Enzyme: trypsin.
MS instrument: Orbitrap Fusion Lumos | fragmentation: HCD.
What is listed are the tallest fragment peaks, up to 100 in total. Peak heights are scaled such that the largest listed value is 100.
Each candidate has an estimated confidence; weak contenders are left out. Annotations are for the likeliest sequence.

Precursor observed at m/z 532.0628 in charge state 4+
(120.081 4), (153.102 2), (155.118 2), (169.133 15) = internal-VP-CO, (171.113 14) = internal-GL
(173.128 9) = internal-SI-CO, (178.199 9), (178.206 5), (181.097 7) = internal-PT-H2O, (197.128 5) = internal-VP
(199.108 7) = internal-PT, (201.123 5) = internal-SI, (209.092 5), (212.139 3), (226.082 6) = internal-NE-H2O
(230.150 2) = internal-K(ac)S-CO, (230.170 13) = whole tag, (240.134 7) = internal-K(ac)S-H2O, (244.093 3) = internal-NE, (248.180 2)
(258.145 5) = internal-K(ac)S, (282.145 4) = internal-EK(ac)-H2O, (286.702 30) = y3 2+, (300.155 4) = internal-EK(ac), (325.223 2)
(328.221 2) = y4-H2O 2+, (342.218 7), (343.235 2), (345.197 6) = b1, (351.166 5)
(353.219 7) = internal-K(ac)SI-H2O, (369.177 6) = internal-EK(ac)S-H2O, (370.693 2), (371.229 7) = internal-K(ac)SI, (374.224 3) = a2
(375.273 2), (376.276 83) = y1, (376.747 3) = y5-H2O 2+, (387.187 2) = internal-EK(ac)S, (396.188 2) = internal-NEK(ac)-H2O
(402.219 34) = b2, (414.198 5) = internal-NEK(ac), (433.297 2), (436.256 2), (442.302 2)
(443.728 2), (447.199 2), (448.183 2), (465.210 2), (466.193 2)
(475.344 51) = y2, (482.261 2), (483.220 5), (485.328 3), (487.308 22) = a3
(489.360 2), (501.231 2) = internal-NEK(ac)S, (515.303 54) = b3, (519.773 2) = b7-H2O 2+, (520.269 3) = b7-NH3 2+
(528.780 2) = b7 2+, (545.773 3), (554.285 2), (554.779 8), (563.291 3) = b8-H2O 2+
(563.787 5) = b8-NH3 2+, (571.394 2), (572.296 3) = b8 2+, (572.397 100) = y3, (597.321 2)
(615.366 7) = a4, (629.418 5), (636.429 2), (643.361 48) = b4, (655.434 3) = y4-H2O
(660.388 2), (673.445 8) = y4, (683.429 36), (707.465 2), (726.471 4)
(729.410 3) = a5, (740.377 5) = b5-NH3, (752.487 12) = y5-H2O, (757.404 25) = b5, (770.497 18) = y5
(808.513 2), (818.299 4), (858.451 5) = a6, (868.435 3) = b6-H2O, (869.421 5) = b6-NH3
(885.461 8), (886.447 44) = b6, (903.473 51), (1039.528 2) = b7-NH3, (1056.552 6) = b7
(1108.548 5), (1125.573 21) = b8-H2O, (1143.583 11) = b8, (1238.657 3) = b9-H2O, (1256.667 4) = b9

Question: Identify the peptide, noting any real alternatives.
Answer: (tmt)-DGLQNEK(ac)SIVPTPVK(tmt)
Estimated probability: 0.90

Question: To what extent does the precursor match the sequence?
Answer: The m/z should be 532.0622 in theory, so the error is +1.2 ppm.

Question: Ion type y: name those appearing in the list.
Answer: y1, y2, y3, y4 and y5.

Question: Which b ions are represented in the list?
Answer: b1, b2, b3, b4, b5, b6, b7, b8 and b9.

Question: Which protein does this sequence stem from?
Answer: Hydroxymethylglutaryl-CoA lyase, mitochondrial (Hmgcl, P38060), residues 42 to 56.